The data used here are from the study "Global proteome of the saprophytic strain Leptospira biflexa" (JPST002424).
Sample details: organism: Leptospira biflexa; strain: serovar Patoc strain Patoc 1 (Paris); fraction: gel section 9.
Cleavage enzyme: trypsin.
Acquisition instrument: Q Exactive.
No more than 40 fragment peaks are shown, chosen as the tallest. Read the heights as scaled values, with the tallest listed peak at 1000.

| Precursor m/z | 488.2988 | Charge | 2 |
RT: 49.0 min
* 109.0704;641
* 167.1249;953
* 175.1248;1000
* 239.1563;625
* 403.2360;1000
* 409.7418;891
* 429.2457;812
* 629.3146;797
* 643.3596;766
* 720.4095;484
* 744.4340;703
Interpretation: VRVEIFGR
Confidence in the match: 90%
Alternatives: none
Monoisotopic mass: 974.5661 Da | Matched intensity: 32% | Bond coverage: 3 of 7 | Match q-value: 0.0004
Peaks accounted for:
* 109.0704;641 <?>
* 167.1249;953 <?>
* 175.1248;1000 <y1>
* 239.1563;625 <b2-NH3>
* 403.2360;1000 <?>
* 409.7418;891 <?>
* 429.2457;812 <?>
* 629.3146;797 <?>
* 643.3596;766 <?>
* 720.4095;484 <y6>
* 744.4340;703 <b6>